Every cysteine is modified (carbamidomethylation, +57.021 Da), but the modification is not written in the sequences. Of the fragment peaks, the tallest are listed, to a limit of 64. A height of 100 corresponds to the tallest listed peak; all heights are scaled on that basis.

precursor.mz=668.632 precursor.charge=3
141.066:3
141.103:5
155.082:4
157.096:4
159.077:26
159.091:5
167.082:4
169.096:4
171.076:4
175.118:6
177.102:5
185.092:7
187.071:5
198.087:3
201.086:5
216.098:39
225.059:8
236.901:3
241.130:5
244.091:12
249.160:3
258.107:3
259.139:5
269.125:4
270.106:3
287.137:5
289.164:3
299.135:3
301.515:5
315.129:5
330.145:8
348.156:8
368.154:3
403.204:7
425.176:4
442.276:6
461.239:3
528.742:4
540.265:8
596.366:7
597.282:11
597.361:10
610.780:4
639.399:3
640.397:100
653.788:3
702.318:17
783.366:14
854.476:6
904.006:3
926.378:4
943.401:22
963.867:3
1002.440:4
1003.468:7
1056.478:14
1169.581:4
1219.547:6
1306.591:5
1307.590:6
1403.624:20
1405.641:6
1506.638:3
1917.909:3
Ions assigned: 175.12 -> y1 +R; 289.16 -> y2 +N; 403.20 -> y3 +N; 540.27 -> y4 +H; 597.28 -> y5 +G; 783.37 -> y6 +W; 943.40 -> y7 +C; 1056.48 -> y8 +I; 528.74 -> y8^2; 1219.55 -> y9 +Y; 1306.59 -> y10 +S; 653.79 -> y10^2; 1403.62 -> y11 +P; 702.32 -> y11^2; 159.08 -> b2 +SA; 216.10 -> b3 +G; 287.14 -> b4 +A; 926.38 -> y7-17; 141.07 -> b2-18; 198.09 -> b3-18; 269.13 -> b4-18; 259.14 -> a4; 1002.44 -> p^2; 141.10 -> AP-28 internal; 157.10 -> PS-28 internal; 167.08 -> PS-18 internal; 169.10 -> AP internal; 185.09 -> PS internal; 187.07 -> GE internal; 201.09 -> EA internal; 244.09 -> GGE internal; 258.11 -> GEA internal; 315.13 -> AGGE internal; 330.15 -> PSY-18 internal; 348.16 -> PSY internal; 461.24 -> PSYI internal; 159.09 -> imm. W; 1307.59 -> y10 M+1
Rank 1: SAGAGGEAPSYICWGHNNR (prob. 99%)
Mods: only the fixed ones
Formula: C84H122N28O28S
Explained intensity: 60%
Bonds covered: 14 of 18
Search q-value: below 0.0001
Species: Streptomyces peucetius
Stretches of unproven order: S1-A2, G5-A8

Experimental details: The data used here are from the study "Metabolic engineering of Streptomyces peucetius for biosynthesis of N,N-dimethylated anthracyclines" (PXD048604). Sample species: Streptomyces peucetius subsp. caesius. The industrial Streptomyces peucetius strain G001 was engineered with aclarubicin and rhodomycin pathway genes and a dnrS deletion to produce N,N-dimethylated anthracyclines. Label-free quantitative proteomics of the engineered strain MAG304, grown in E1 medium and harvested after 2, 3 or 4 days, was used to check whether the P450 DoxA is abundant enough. The enzyme used for digestion was trypsin. Fragmentation: HCD; instrument: Q Exactive HF.